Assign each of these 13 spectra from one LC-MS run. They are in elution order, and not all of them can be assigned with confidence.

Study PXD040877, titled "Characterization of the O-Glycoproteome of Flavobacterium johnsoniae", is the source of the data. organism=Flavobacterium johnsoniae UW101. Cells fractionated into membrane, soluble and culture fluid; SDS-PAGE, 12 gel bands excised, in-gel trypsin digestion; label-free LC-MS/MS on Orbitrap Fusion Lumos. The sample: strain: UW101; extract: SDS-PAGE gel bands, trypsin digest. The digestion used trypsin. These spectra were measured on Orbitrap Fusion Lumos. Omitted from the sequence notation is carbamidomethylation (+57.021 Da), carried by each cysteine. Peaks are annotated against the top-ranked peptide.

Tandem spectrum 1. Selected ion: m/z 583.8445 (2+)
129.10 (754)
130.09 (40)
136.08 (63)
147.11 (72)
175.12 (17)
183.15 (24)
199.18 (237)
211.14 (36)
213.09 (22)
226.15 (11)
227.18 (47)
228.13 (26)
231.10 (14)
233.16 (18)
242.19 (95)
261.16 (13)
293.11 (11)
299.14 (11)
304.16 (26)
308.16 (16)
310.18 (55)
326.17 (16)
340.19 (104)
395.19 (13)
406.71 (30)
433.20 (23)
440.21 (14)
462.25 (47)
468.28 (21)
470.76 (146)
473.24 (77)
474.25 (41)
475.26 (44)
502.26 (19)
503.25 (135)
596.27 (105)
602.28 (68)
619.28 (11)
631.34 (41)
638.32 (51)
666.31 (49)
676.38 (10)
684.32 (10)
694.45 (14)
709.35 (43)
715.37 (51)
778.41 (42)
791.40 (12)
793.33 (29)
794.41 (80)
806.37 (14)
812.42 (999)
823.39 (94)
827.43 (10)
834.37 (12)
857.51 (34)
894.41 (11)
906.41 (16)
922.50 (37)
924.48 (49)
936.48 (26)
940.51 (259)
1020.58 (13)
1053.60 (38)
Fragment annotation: 129.10: y1-H2O; 130.09: y1-NH3; 136.08: imm Y; 147.11: y1; 183.15: internal-PL-CO; 199.18: a2; 211.14: internal-PL; 226.15: internal-KP; 227.18: b2; 242.19: internal-LK; 293.11: internal-EY; 310.18: y2; 340.19: internal-PLE; 406.71: y6^2+; 462.25: y7-NH3^2+; 468.28: internal-KPLE; 470.76: y7^2+; 473.24: y3; 503.25: internal-PLEY; 602.28: y4; 666.31: internal-PLEYY; 694.45: b6; 715.37: y5; 794.41: y6-H2O; 812.42: y6; 857.51: b7; 922.50: y7-H2O; 940.51: y7; 1020.58: b8; 1053.60: y8
Peptide call: LLKPLEYYK
Chance of being right: 99%
Mods: none | Order taken from the database: none
Further peaks fit a co-eluting peptide: ETINIYEER, 2+, precursor 583.79. Ions: 175.12: y1; 231.10: b2; 304.16: y2; 433.20: y3; 596.27: y4; 709.35: y5; 823.39: y6; 936.48: y7

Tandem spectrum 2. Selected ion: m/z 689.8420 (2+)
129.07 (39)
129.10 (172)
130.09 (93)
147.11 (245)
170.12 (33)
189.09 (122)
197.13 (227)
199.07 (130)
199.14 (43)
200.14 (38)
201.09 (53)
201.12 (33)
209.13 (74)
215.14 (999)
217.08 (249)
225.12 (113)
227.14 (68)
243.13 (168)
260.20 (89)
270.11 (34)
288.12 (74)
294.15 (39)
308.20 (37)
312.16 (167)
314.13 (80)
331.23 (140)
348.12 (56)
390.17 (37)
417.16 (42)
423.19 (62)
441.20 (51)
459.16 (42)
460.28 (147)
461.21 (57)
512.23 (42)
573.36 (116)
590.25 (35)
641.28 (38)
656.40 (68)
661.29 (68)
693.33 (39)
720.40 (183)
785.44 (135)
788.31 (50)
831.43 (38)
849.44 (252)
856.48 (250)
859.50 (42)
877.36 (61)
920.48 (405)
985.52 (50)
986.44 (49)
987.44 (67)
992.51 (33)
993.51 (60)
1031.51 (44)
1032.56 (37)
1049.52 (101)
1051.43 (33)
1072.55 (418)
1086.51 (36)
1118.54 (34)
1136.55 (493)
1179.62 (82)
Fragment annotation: 129.10: y1-H2O; 130.09: y1-NH3; 147.11: y1; 189.09: internal-SE-CO; 199.07: internal-SE-H2O; 201.09: internal-EA; 201.12: internal-IS; 215.14: a2; 217.08: internal-SE; 225.12: b2-H2O; 243.13: b2; 260.20: y2; 270.11: internal-SEA-H2O; 288.12: internal-SEA; 312.16: b3-H2O; 331.23: y3; 348.12: internal-AEM(ox); 390.17: internal-EM(ox)I; 417.16: internal-SEAE; 441.20: b4-H2O; 460.28: y4; 461.21: internal-AEM(ox)I; 512.23: b5-H2O; 573.36: y5; 641.28: b6-H2O; 656.40: y6-CH4SO; 720.40: y6; 785.44: y7-CH4SO; 788.31: b7-H2O; 831.43: y7-H2O; 849.44: y7; 856.48: y8-CH4SO; 920.48: y8; 985.52: y9-CH4SO; 1031.51: y9-H2O; 1049.52: y9; 1072.55: y10-CH4SO; 1118.54: y10-H2O; 1136.55: y10
Peptide call: EISEAEM(ox)IEAIK
Chance of being right: 99%
Mods: oxidation on M7 | Order taken from the database: E1-I2

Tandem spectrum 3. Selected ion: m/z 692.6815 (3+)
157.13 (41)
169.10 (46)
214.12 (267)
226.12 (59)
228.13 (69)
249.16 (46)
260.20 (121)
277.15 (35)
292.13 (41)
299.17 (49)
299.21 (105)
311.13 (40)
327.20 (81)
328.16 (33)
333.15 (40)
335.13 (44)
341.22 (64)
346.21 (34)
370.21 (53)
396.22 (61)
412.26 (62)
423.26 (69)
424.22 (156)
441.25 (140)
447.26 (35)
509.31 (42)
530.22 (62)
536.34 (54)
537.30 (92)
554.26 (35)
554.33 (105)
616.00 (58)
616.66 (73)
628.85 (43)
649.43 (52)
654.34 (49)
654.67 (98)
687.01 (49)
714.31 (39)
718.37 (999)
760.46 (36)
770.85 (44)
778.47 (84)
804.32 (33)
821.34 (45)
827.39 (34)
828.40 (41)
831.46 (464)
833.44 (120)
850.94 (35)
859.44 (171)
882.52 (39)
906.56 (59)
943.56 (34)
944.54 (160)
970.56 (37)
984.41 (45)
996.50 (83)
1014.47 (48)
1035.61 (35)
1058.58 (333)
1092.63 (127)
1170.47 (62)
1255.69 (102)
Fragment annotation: 260.20: y2; 335.13: internal-GNY; 423.26: y3; 509.31: y8-H2O^2+; 530.22: b5; 536.34: y4; 616.00: y15^3+; 649.43: y5; 654.34: y16^3+; 654.67: y16^3+ isotope; 687.01: precursor-NH3^3+; 714.31: b12^2+; 760.46: y6-H2O; 770.85: b13^2+; 778.47: y6; 804.32: b7-NH3; 821.34: b7; 827.39: b14^2+; 850.94: y14-NH3^2+; 859.44: y14^2+; 906.56: y7; 984.41: b8; 1035.61: y8; 1092.63: y9; 1170.47: b10; 1255.69: y10
Peptide call: DDKGNYQYGEKELLYIK
Chance of being right: 99%
Mods: none | Order taken from the database: G4-N5, Y6-Q7, I16-K17
Further peaks fit a co-eluting peptide: AAAINIIPSSTGAAK, 2+, precursor 692.89. Ions: 214.12: b3; 327.20: b4; 346.21: y4; 441.25: b5; 447.26: y5; 554.33: b6; 718.37: y8; 831.46: y9; 944.54: y10; 1058.58: y11

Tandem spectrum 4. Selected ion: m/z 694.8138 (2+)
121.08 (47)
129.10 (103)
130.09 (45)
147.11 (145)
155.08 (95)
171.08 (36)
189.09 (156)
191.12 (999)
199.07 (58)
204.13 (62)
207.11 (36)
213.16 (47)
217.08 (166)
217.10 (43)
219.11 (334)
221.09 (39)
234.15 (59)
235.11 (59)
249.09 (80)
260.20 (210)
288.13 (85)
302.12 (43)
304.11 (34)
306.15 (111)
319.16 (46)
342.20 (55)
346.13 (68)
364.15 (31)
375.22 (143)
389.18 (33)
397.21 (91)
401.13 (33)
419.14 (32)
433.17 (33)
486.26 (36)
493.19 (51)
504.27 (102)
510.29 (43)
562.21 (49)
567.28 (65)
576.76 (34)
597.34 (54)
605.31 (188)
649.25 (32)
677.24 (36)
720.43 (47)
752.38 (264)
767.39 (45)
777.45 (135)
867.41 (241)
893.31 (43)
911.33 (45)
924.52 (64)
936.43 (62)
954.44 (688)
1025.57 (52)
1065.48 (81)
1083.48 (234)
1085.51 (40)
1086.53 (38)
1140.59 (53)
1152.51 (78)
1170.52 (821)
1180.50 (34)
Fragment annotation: 129.10: y1-H2O; 130.09: y1-NH3; 147.11: y1; 189.09: internal-SE-CO; 191.12: a2; 199.07: internal-SE-H2O; 207.11: internal-FS-CO; 217.08: internal-SE; 217.10: internal-FS-H2O; 219.11: b2; 235.11: internal-FS; 260.20: y2; 288.13: b3-H2O; 304.11: internal-SES; 306.15: b3; 346.13: internal-TED; 364.15: internal-FSE; 375.22: y3; 419.14: internal-SESD; 486.26: y4-H2O; 493.19: internal-DFTE; 504.27: y4; 576.76: y10-H2O^2+; 605.31: y5; 752.38: y6; 867.41: y7; 936.43: y8-H2O; 954.44: y8; 1065.48: y9-H2O; 1083.48: y9; 1152.51: y10-H2O; 1170.52: y10
Peptide call: AFSESDFTEDLK
Chance of being right: 99%
Mods: none | Order taken from the database: A1-F2
Further peaks fit a co-eluting peptide: M(ox)TDTFGPIIYSK, 2+, precursor 694.84. Ions: 234.15: y2; 249.09: b2; 397.21: y3; 510.29: y4; 720.43: y6; 777.45: y7; 924.52: y8; 1025.57: y9; 1140.59: y10

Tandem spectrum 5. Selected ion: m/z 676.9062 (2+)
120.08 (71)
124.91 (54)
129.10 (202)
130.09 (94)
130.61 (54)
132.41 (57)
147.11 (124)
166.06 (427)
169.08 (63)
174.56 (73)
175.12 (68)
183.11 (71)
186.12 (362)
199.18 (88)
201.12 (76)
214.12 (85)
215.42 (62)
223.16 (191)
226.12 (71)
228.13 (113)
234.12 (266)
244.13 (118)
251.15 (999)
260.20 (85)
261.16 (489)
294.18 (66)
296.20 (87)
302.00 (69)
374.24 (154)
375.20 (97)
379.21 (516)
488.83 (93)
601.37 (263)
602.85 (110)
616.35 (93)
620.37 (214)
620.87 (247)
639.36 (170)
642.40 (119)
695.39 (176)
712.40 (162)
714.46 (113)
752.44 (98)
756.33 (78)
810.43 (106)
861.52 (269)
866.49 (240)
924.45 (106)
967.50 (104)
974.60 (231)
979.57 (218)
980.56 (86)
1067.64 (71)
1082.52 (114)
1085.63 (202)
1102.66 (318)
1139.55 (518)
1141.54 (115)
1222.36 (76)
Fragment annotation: 120.08: imm F; 129.10: y1-H2O; 130.09: y1-NH3; 147.11: y1; 223.16: a2; 228.13: internal-IN; 244.13: y2-NH3; 251.15: b2; 261.16: y2; 374.24: y3; 375.20: internal-FIN; 379.21: b3; 601.37: y5; 620.37: y10^2+; 620.87: y10^2+ isotope; 639.36: b5; 714.46: y6; 752.44: b6; 861.52: y7; 866.49: b7; 974.60: y8; 979.57: b8; 1085.63: y9-NH3; 1102.66: y9
Peptide call: IHQLFINLINK
Chance of being right: 99%
Mods: none | Order taken from the database: none
Further peaks fit a co-eluting peptide: NVGDASNPLYFR, 2+, precursor 676.83. Ions: 175.12: y1; 214.12: b2; 695.39: y5; 967.50: y8; 1082.52: y9; 1139.55: y10

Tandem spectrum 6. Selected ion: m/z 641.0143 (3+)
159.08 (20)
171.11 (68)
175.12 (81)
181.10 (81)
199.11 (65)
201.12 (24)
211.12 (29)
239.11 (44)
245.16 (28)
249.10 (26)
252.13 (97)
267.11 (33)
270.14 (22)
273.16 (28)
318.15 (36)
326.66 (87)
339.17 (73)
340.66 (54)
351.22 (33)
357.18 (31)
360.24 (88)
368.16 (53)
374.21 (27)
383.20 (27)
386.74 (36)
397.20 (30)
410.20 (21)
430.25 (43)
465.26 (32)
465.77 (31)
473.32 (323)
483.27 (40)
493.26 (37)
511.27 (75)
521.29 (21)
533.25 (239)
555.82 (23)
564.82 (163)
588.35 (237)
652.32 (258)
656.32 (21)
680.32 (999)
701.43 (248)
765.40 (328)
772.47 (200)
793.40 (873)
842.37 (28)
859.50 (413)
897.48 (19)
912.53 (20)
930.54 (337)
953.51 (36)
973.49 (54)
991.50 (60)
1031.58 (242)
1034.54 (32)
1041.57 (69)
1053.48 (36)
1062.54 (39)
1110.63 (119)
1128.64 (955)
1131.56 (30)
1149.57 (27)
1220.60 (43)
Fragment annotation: 159.08: internal-AS; 171.11: internal-IG; 175.12: y1; 181.10: internal-PT-H2O; 199.11: internal-PT; 252.13: internal-PTA-H2O; 270.14: internal-PTA; 340.66: b5^2+; 351.22: y6^2+; 357.18: internal-PTAS; 360.24: y3; 386.74: y7^2+; 397.20: b6^2+; 430.25: y8^2+; 465.77: y9^2+; 473.32: y4; 533.25: b4; 555.82: y11-H2O^2+; 564.82: y11^2+; 588.35: y5; 652.32: a5; 680.32: b5; 701.43: y6; 765.40: a6; 772.47: y7; 793.40: b6; 859.50: y8; 912.53: y9-H2O; 930.54: y9; 973.49: b8-H2O; 991.50: b8; 1031.58: y10; 1034.54: a9; 1062.54: b9; 1110.63: y11-H2O; 1128.64: y11; 1131.56: b10-H2O; 1149.57: b10; 1220.60: b11
Peptide call: DRFNFIPTASALDIGKR
Chance of being right: 99%
Mods: none | Order taken from the database: D1-N4, G15-K16

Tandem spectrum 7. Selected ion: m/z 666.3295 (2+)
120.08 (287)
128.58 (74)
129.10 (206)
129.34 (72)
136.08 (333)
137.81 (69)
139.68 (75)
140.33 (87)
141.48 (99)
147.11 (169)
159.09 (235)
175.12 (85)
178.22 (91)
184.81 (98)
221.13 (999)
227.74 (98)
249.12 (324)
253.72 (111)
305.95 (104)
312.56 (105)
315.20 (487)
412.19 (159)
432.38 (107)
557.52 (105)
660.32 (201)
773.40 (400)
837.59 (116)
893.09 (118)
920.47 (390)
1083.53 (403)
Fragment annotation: 120.08: imm F; 129.10: y1-H2O; 136.08: imm Y; 147.11: y1; 221.13: a2; 249.12: b2; 315.20: y3; 412.19: b3; 660.32: y6; 773.40: y7; 920.47: y8; 1083.53: y9
Peptide call: TFYFLDTEPAK
Chance of being right: 99%
Mods: none | Order taken from the database: T1-F2, D6-E8, P9-A10

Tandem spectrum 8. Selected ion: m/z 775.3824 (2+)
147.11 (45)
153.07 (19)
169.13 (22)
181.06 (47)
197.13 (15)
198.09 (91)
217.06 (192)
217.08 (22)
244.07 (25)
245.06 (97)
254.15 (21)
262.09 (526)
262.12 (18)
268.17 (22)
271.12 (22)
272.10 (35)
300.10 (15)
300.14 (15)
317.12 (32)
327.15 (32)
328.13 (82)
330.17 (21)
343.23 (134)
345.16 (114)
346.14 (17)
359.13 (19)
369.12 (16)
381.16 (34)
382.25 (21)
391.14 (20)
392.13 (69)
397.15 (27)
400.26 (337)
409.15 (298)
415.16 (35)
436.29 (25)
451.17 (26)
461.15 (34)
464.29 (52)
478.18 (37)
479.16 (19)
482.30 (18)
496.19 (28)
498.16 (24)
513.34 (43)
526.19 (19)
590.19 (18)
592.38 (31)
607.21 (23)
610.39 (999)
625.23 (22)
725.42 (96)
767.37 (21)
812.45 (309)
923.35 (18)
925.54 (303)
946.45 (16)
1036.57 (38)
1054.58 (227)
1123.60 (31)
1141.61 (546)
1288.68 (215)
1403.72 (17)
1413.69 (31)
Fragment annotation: 147.11: y1; 169.13: internal-PV-CO; 197.13: internal-PV; 198.09: b2-CH4SO; 217.08: internal-SE; 244.07: b2-H2O; 245.06: b2-NH3; 254.15: internal-GPV; 262.09: b2; 262.12: internal-NF; 268.17: internal-PLG; 330.17: internal-SEL; 343.23: y3; 345.16: b3-CH4SO; 381.16: a3; 382.25: y4-H2O; 391.14: b3-H2O; 392.13: b3-NH3; 400.26: y4; 409.15: b3; 464.29: internal-PLGPV; 478.18: b4-H2O; 479.16: b4-NH3; 496.19: b4; 513.34: y5; 607.21: b5-H2O; 610.39: y6; 625.23: b5; 725.42: y7; 812.45: y8; 923.35: b8-NH3; 925.54: y9; 1036.57: y10-H2O; 1054.58: y10; 1123.60: y11-H2O; 1141.61: y11; 1288.68: y12
Peptide call: M(ox)NFSELSDPLGPVK
Chance of being right: 99%
Mods: oxidation on M1 | Order taken from the database: M1-N2, P12-V13

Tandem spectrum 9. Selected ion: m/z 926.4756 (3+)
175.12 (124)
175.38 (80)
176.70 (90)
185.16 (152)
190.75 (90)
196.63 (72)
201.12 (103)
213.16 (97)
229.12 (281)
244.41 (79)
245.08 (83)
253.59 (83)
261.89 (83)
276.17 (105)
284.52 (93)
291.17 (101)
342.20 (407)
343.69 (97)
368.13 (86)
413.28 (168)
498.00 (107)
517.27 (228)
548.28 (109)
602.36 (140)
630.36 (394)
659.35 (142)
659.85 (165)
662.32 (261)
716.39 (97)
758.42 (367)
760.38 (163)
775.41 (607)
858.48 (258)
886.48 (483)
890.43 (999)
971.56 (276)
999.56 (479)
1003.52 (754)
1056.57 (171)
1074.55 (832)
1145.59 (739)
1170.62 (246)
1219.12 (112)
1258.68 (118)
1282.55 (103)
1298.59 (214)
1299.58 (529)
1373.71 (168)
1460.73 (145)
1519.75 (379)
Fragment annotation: 175.12: y1; 201.12: internal-DI-CO; 229.12: internal-DI; 276.17: y2; 342.20: internal-LDL; 517.27: b5; 548.28: y5; 602.36: a6; 630.36: b6; 659.35: b12^2+; 659.85: b12^2+ isotope; 662.32: y6; 758.42: b7; 760.38: b14^2+; 775.41: y7; 858.48: a8; 886.48: b8; 890.43: y8; 971.56: a9; 999.56: b9; 1003.52: y9; 1056.57: b10; 1074.55: y10; 1145.59: y11; 1170.62: b11; 1258.68: y12; 1373.71: y13; 1460.73: y14; 1519.75: b14
Peptide call: RTGTTIQQLGNFSDIAALDLNNSATR
Chance of being right: 99%
Mods: none | Order taken from the database: R1-T5, N22-A24

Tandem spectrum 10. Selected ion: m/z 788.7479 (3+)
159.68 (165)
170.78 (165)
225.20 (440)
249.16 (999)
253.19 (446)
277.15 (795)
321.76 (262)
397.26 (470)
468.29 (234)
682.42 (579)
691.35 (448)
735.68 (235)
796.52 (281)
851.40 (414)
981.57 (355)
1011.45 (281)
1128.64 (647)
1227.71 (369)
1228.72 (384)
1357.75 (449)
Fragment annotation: 249.16: a2; 277.15: b2; 397.26: y3; 468.29: y4; 682.42: y6; 981.57: y9; 1128.64: y10; 1227.71: y11; 1228.72: y11 isotope
Peptide call: LYVCNGSTLEVFDALTLAHLK
Chance of being right: 90%
Mods: only the fixed ones | Order taken from the database: L1-Y2, V3-E10, D13-L15, T16-L17, H19-K21

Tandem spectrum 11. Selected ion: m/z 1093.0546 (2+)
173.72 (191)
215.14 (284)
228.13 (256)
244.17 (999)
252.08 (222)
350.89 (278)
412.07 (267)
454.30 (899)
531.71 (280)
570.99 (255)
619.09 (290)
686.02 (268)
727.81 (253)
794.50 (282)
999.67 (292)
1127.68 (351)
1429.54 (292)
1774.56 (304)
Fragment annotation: 215.14: a2; 228.13: internal-LN; 244.17: y2; 454.30: y4; 794.50: y7; 1127.68: y10
Peptide call: ELNEDDNLDGYIVQLPLPK
Chance of being right: 60%

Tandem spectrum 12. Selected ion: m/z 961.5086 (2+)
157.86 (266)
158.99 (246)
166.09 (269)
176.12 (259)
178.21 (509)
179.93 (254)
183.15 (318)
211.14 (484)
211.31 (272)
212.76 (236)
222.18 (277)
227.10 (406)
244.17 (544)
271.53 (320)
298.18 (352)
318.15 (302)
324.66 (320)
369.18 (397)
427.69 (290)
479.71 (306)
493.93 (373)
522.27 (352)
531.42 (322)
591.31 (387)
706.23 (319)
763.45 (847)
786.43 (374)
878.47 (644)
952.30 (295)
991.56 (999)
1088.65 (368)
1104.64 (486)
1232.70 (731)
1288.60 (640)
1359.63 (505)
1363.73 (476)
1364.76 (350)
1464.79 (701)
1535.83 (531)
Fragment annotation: 369.18: b4-H2O; 522.27: y4; 763.45: y6; 878.47: y7; 991.56: y8; 1104.64: y9; 1232.70: y10; 1363.73: y11; 1464.79: y12; 1535.83: y13
Peptide call: DGITATMQILDKIFEAR
Chance of being right: 99%
Mods: none | Order taken from the database: D1-T4, K12-I13, F14-R17

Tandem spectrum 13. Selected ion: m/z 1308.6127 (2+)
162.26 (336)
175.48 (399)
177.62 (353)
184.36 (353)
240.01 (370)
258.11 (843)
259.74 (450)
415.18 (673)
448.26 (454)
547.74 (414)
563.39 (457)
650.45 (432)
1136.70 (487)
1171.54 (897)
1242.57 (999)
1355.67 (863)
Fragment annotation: 258.11: b3; 415.18: internal-PTDT; 448.26: y4; 1171.54: y10; 1242.57: y11; 1355.67: y12
Peptide call: GEAFSPTDTVANALASCMMTIMGIK
Chance of being right: 60%